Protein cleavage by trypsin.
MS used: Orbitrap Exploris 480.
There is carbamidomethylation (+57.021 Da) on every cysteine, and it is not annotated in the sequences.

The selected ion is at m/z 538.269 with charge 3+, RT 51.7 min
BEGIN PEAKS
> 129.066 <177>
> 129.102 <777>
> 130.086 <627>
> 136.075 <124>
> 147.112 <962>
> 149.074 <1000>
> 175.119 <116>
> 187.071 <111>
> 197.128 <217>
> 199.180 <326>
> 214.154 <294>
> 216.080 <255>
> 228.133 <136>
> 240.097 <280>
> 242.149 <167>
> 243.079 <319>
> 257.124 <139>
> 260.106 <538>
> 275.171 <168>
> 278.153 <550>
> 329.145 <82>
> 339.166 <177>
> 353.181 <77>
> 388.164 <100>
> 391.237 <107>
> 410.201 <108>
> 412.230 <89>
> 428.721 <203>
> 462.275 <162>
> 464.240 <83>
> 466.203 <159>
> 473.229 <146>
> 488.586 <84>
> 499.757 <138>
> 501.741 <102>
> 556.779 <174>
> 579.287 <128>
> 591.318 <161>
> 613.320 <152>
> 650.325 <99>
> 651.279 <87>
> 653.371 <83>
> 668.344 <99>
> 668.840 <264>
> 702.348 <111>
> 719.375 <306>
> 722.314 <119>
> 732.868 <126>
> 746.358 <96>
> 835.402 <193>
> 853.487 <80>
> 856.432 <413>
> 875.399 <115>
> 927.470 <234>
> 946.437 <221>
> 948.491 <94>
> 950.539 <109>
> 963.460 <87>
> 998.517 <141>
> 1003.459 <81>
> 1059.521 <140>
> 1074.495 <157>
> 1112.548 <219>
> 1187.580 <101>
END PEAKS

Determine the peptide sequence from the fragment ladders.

In neutral form, the 3+ precursor at m/z 538.269 has a mass of 1611.785 Da.

We read the y series from the C-terminus, starting from water plus a proton (19.018):
y1 147.112: +128.094 = K
y2 278.153: +131.041 = M
y3 391.237: +113.084 = L/I
y4 462.275: +71.038 = A
y5 591.318: +129.043 = E
y6 719.375: +128.057 = Q
y7 856.432: +137.057 = H
y8 927.470: +71.038 = A
y10 1112.548: +185.078 = a gap (could be A + N, or G + Q, in either order)
Intact peptide (MH+) less the final y ion: 500.24 = residues not identified by this step

b ladder from the N-terminus, baseline proton = 1.007:
b2 260.106: +259.099 = a gap (could be C(+57.02) + V, or M + Q, in either order)
b3 388.164: +128.058 = Q

b 388.164 plus y 1112.548 differs from the neutral mass plus two protons by 113.09 = L/I

Putting the steps together: [259.099 Da]QL[185.078 Da]AHQEALMK. This is not a full sequence. Leu and Ile weigh the same, so both are written L.

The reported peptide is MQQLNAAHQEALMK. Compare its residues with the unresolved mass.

259.099 Da is MQ, whose residues add up to 259.099.
185.078 Da is NA, whose residues add up to 185.080.
Calculated mass 1611.786 Da; observed 1611.785 Da.

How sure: near certain
Fragment matches: {"147.112": "y1 +K", "278.153": "y2 +M", "391.237": "y3 +L", "462.275": "y4 +A", "591.318": "y5 +E", "719.375": "y6 +Q", "856.432": "y7 +H", "428.721": "y7++", "927.470": "y8 +A", "464.240": "y8++", "499.757": "y9++ +A", "1112.548": "y10 +N", "556.779": "y10++", "613.320": "y11++ +L", "260.106": "b2 +MQ", "388.164": "b3 +Q", "129.102": "y1-H2O", "130.086": "y1-NH3", "702.348": "y6-NH3", "668.344": "y12-H2O++", "668.840": "y12-NH3++", "732.868": "y13-NH3++", "243.079": "b2-NH3", "214.154": "int. QL-CO", "228.133": "int. LN", "242.149": "int. QL", "257.124": "int. QQ", "329.145": "int. QEA", "466.203": "int. AHQE"}